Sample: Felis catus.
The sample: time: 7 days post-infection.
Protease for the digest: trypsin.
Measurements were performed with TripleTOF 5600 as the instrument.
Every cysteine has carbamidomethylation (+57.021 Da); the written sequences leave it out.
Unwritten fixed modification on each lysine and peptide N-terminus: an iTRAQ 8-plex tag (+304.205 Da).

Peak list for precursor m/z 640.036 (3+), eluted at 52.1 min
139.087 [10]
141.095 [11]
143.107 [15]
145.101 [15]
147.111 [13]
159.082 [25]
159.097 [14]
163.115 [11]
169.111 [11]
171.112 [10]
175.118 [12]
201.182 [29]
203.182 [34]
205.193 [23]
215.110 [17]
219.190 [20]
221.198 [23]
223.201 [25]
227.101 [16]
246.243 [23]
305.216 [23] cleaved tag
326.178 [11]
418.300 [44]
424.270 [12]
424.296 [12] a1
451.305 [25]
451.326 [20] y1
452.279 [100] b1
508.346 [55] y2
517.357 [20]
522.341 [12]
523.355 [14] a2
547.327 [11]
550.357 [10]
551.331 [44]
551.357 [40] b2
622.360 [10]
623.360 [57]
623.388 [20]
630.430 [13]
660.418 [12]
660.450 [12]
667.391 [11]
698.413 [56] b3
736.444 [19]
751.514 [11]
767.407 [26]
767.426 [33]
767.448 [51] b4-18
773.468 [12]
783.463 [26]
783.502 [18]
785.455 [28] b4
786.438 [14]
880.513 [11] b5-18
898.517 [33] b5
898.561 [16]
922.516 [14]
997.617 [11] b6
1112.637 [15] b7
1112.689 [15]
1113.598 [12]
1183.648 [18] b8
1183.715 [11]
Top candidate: FVFSLVDAINGK
Reliability: fairly high
Theoretical neutral mass: 1917.1185 Da | Bond coverage: 10 of 11 | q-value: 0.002 | Protein's organism: Felis catus | Order not fixed by the main ion series: I9-N10